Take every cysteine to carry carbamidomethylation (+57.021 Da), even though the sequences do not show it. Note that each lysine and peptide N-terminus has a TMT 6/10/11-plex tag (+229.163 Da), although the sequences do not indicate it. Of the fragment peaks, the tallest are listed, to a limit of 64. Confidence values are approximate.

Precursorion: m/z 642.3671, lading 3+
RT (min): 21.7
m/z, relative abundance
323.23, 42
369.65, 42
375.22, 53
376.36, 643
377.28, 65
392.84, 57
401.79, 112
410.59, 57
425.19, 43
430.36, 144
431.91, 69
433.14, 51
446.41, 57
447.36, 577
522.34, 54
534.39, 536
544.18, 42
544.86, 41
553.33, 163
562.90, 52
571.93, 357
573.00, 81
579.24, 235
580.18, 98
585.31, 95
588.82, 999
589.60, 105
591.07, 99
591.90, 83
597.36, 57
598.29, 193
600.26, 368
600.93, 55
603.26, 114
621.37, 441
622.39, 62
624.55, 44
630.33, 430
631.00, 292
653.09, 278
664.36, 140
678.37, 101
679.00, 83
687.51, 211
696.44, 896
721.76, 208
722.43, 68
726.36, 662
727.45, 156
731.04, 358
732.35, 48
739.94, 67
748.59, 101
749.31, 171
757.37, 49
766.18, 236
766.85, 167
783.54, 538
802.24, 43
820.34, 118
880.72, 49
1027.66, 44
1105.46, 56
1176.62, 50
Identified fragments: b_10^2+ (588.82) | b_12^2+ (696.44) | b_5 (726.36) | y_1 (376.36) | y_2 (447.36) | b_6 (783.54) | y_3 (534.39) | y_4 (621.37) | y_10^2+ (600.26) | b_13-H2O^2+ (731.04) | y_9^2+ (571.93) | b_11^2+ (653.09) | b_12-H2O^2+ (687.51) | b_4 (598.29) | b_9^2+ (553.33) | b_5 13C (727.45) | b_2 (430.36) | y_11^2+ (664.36) | y_13^2+ (748.59) | b_7-H2O^2+ (431.91) | y_1 13C (377.28) | y_4 13C (622.39) | y_5^2+ (375.22) | y_9-H2O^2+ (562.90) | b_10 (1176.62) | y_5-NH3 (732.35)
Leading candidate: LSPAQGPPQAQSSAK (confidence 99%)
PTMs: only the fixed ones | Molecular formula: C78[13C]8H143N21[15N]2O26 | Calculated monoisotopic mass: 1924.0784 Da | Precursor mass error: +0.6 ppm | Matched intensity: 68% | Bond coverage: 10 of 14 | Taxon: Mus musculus | Precursor neutral mass: 1924.079 Da | Stretches of unproven order: L1-S2, P3-A4, P7-Q9

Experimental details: Organisms in this study: Homo sapiens and Mus musculus. The study asks how the CTLH (GID) ubiquitin ligase complex, directed by YPEL5, eliminates RNA-regulatory proteins during late erythropoiesis. These runs are the 12 basic reversed-phase fractions of one TMT-multiplexed proteomics experiment on sorted blood reticulocytes, apparently comparing mice deficient in UBE2H or MAEA (CTLH pathway components) with controls. Sample conditions: material: sorted blood reticulocytes; method: TMT multiplexed, SPS-MS3 with FAIMS; fraction: BPRP fraction 08. Peptides were produced with trypsin as the protease. For these spectra the fragmentation method was CID. The fragment scans are low resolution (about ±0.5 m/z).